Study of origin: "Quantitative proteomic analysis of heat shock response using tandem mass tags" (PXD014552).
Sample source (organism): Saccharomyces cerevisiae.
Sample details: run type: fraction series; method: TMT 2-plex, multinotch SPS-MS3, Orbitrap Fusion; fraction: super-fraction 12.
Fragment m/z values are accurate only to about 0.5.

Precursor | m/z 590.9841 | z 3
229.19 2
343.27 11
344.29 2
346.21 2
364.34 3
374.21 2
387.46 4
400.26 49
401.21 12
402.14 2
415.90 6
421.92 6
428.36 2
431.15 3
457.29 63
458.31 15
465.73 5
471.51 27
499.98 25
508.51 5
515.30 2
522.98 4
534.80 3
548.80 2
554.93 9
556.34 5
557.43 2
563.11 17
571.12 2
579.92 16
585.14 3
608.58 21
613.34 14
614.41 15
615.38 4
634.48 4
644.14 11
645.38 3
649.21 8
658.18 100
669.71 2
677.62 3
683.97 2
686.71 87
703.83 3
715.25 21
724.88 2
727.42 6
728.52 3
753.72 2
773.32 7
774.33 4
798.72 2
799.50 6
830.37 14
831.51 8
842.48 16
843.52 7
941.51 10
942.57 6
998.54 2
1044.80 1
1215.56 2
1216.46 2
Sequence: (tmt)-GDLVLDVGC(cam)GVGGPAR
Conf.: secure, 99%
Lower-ranked matches: none in contention
Elemental formula: C72[13C]4H128N21[15N]O24S; Error: +0.4 ppm; Share of listed intensity explained: 84%; Backbone bonds with an ion: 11 of 15; Organism: Saccharomyces cerevisiae; Neutral mass: 1769.930 Da
Labelled peaks: 343.27: y3+, 400.26: y4+, 457.29: y5+, 556.34: y6+, 613.34: y7+, 773.32: y8+, 387.46: y8++, 830.37: y9+, 415.90: y9++, 465.73: y10++, 522.98: y11++, 515.30: b3+, 614.41: b4+, 727.42: b5+, 842.48: b6+, 941.51: b7+, 471.51: b7++, 998.54: b8+, 499.98: b8++, 579.92: b9++, 1215.56: b10+, 608.58: b10++, 658.18: b11++, 686.71: b12++, 715.25: b13++, 401.21: y4+ isotope, 458.31: y5+ isotope, 557.43: y6+ isotope, 615.38: b4+ isotope, 728.52: b5+ isotope, 774.33: y8+ isotope, 831.51: y9+ isotope, 843.52: b6+ isotope, 942.57: b7+ isotope, 1216.46: b10+ isotope